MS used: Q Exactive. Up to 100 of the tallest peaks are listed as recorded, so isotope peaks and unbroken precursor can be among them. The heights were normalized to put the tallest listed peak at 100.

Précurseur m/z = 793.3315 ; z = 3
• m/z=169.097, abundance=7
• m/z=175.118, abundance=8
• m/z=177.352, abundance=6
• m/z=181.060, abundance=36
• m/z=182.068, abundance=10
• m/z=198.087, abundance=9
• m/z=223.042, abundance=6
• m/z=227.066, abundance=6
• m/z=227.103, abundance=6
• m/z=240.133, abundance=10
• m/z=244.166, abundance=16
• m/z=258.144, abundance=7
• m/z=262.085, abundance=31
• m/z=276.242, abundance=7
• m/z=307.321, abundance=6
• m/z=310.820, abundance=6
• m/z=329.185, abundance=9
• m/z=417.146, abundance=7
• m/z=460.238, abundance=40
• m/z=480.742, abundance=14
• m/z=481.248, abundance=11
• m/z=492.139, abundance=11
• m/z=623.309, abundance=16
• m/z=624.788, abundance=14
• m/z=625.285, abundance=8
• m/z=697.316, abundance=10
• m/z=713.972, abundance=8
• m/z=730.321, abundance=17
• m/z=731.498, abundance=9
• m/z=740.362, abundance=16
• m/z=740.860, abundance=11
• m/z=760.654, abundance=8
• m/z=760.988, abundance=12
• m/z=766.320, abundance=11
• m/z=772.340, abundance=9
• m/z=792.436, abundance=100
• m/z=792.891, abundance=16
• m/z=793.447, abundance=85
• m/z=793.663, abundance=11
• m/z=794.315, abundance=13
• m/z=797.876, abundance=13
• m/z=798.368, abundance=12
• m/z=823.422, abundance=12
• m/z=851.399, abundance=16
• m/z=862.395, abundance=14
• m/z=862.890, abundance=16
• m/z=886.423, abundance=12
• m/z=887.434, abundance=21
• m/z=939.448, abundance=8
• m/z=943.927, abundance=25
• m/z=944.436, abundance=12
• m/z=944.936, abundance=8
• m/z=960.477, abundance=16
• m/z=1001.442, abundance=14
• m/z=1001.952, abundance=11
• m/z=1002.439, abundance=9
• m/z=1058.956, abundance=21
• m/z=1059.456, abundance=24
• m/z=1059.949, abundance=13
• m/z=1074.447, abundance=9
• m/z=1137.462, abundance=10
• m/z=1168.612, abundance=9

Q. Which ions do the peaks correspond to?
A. 460.24 = y4; 262.09 = b2; 943.93 = y15^2; 1059.46 = y17^2 13C; 1058.96 = y17^2; 623.31 = y5; 862.89 = y14^2 13C; 960.48 = y8; 740.36 = y12^2; 480.74 = y8^2; 862.40 = y14^2; 1001.44 = y16^2; 797.88 = y13^2; 1059.95 = y17^2 13C2; 944.44 = y15^2 13C; 798.37 = y13^2 13C; 823.42 = y7; 1001.95 = y16^2 13C; 481.25 = y8^2 13C; 740.86 = y12^2 13C; 492.14 = b4; 1002.44 = y16^2 13C2; 198.09 = b2-CH4SO; 944.94 = y15^2 13C2; 258.14 = y2-H2O

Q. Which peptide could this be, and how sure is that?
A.
#1 NM[+15.9949]DDYEDFDEKHSIYPSEK, 99%

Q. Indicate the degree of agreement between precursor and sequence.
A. A theoretical m/z of 793.3304 puts the error at +1.4 ppm.